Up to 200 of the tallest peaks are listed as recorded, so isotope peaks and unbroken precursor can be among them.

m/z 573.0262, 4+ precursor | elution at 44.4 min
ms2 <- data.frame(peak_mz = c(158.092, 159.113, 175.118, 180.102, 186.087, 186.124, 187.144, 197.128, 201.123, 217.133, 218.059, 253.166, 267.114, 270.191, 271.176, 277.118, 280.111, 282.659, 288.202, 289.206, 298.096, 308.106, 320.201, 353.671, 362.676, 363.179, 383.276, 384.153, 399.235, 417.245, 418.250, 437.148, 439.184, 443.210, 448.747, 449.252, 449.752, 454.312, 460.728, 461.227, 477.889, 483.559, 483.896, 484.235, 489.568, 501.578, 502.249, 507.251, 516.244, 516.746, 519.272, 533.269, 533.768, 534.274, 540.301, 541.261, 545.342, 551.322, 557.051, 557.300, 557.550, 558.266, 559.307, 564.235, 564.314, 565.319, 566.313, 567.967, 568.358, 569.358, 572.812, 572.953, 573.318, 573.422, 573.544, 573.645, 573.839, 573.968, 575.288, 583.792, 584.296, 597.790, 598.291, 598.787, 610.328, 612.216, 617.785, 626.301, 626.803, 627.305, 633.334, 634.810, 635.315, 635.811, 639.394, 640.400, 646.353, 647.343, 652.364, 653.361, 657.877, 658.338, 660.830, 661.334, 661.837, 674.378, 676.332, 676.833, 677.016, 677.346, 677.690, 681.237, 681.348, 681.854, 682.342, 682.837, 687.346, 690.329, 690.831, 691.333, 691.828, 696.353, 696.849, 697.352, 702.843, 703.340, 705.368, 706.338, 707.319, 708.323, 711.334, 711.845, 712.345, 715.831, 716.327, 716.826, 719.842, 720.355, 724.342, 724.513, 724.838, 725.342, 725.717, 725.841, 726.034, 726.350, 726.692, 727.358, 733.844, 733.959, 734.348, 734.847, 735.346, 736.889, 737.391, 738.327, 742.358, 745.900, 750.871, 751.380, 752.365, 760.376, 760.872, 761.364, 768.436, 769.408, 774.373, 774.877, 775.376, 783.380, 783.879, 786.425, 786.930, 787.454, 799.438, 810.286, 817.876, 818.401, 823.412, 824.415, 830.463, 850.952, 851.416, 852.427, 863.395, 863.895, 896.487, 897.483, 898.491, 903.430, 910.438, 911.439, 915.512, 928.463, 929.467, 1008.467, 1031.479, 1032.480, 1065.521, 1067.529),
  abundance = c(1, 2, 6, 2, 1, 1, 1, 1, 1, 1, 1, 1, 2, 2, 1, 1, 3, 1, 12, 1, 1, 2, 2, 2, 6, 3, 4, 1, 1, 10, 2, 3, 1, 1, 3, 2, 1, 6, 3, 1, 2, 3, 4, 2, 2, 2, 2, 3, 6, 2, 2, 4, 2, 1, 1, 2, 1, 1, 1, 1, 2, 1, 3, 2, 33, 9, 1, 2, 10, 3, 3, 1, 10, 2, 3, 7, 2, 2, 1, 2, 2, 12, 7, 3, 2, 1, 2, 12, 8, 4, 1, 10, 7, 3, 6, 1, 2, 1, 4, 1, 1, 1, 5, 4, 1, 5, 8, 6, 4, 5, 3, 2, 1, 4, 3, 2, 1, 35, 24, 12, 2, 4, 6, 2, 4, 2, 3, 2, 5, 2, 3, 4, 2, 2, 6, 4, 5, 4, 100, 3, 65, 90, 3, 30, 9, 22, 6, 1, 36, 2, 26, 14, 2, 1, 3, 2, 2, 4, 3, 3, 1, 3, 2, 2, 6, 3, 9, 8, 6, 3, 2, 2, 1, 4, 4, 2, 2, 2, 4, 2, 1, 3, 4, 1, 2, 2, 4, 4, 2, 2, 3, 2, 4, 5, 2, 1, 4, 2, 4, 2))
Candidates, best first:
1) RLLANAEC[+57.0215]HEGQSVC[+57.0215]FEIR, 99%
Modified residues: carbamidomethylation on C8 and carbamidomethylation on C15 | Precursor mass error: -1.5 ppm | Share of listed intensity explained: 56% | Bonds covered: 17 of 18 | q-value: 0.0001 | From protein: Titin (Ttn, A2ASS6) | Position in protein: 33587-33605 | Species: Mus musculus | Measured neutral mass: 2288.076 Da
What each peak is: y1 (175.12), y2 (288.20), y3 (417.25), y4 (564.31), y4²⁺ (282.66), y5 (724.34), y5²⁺ (362.68), y6 (823.41), y7 (910.44), b2 (270.19), b3 (383.28), b4 (454.31), b5 (568.36), b6 (639.39), b6²⁺ (320.20), b7 (768.44), b8 (928.46), b9 (1065.52), b9²⁺ (533.27), b10²⁺ (597.79), b11²⁺ (626.30), b12²⁺ (690.33), b13²⁺ (733.84), b13³⁺ (489.57), b14²⁺ (783.38), b15²⁺ (863.40), y1-NH3 (158.09), y2-NH3 (271.18), y3-H2O (399.24), y5-H2O (706.34), y5-NH3 (707.32), y5-H2O²⁺ (353.67), b2-NH3 (253.17), b5-NH3 (551.32), b11-NH3²⁺ (617.79), b14-H2O²⁺ (774.37), internal AN (186.09), internal FE (277.12), internal C[+57.0215]F-CO (280.11), internal C[+57.0215]H (298.10), internal C[+57.0215]F (308.11), internal C[+57.0215]FE (437.15), y2 M+1 (289.21), y5²⁺ M+1 (363.18), y3 M+1 (418.25), b9²⁺ M+1 (533.77), b9²⁺ M+2 (534.27), y4 M+1 (565.32), b5 M+1 (569.36), b10²⁺ M+1 (598.29), b11²⁺ M+1 (626.80), b11²⁺ M+2 (627.31), b6 M+1 (640.40), b12²⁺ M+1 (690.83), b12²⁺ M+2 (691.33), b12²⁺ M+3 (691.83), y5-NH3 M+1 (708.32), y5 M+1 (725.34), b13²⁺ M+1 (734.35), b13²⁺ M+2 (734.85), b13²⁺ M+3 (735.35), b14-H2O²⁺ M+1 (774.88), b14-H2O²⁺ M+2 (775.38), b14²⁺ M+1 (783.88), y6 M+1 (824.42), b15²⁺ M+1 (863.90), y7 M+1 (911.44), b8 M+1 (929.47)

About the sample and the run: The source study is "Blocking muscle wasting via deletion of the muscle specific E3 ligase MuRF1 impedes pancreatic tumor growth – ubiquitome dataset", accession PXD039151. The sample is from Mus musculus. The study asks whether the muscle-specific E3 ubiquitin ligase MuRF1 is required for muscle wasting caused by pancreatic cancer. Wild-type and MuRF1 knockout mice received orthotopic KPC pancreatic tumor cells or saline (sham), and tibialis anterior muscles were collected over tumor progression. This dataset covers the ubiquitinome, measured on pooled muscle samples per group. Recorded for this sample: material: tibialis anterior muscle (pooled); extract: diGly (K-ε-GG) ubiquitin remnant peptide enrichment. Digestion of the proteins employed trypsin. Spectra from Orbitrap Fusion Lumos, fragmentation method HCD.